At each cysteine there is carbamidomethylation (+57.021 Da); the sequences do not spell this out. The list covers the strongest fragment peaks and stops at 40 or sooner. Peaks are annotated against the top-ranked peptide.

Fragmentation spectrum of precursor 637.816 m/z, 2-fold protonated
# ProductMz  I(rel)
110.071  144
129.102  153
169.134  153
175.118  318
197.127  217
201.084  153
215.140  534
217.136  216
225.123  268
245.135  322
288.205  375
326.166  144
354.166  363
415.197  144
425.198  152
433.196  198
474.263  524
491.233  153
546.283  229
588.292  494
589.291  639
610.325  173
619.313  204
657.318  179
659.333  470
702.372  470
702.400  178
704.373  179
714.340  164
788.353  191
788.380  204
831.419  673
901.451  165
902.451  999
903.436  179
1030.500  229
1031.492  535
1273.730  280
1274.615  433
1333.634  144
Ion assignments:
- y1 +R, 175.118
- y2 +I, 288.205
- y4 +GE, 474.263
- y5 +D, 589.291
- y6 +L, 702.372
- y7 +E, 831.419
- y8 +A, 902.451
- y9 +E, 1031.492
- b2-H2O, 225.123
- b3-H2O, 354.166
- b4-H2O, 425.198
- a2, 215.140
- int. EA, 201.084
Ranked matches:
#1 ELEAELDGEIR at M+1 [0.90]
Residues whose order the peaks leave open: E1-L2, G8-E9

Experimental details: Taxon: Taenia hydatigena. enzyme=trypsin. Tandem mass spectra were obtained on TripleTOF 5600.